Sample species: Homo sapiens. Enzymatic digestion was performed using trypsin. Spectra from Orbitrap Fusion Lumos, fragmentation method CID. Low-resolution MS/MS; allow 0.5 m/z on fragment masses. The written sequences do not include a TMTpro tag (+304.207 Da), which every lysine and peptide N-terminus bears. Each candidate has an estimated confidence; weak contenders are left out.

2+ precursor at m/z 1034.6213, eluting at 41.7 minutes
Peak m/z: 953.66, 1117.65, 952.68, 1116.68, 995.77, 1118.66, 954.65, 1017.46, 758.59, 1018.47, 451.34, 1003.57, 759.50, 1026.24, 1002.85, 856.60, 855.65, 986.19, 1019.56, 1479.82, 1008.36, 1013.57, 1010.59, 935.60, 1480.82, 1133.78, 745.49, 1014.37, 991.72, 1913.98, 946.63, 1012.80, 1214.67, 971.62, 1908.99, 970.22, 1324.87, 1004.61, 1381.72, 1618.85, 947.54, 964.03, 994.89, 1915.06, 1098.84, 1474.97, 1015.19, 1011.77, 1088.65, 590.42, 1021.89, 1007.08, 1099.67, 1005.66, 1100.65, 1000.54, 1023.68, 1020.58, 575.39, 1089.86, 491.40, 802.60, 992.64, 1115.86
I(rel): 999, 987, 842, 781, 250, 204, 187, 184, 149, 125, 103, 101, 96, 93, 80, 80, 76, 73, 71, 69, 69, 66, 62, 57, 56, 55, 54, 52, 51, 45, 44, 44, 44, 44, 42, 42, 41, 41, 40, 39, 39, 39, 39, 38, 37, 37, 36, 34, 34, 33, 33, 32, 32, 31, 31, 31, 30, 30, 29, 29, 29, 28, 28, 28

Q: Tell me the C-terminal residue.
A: Lysine (K).

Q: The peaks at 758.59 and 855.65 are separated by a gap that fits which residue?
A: The step is 97.06; proline (P) has residue mass 97.05 and matches it.

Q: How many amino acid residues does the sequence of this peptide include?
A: The peptide has 16 residues.

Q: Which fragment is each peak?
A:
- 952.68: y6
- 1116.68: b10
- 1017.46: b9
- 758.59: y4
- 1018.47: b9+i
- 451.34: y1
- 759.50: y4+i
- 855.65: y5
- 935.60: y6-17
- 745.49: b5
- 946.63: b8
- 1088.65: a10
- 1000.54: b9-17
- 575.39: b3
- 802.60: b6

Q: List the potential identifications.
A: {"GNVGIGGSAVPPPPIK": "99%"}

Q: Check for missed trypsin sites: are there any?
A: No missed sites.

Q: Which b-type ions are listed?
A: b3, b5, b6, b8, b9 and b10.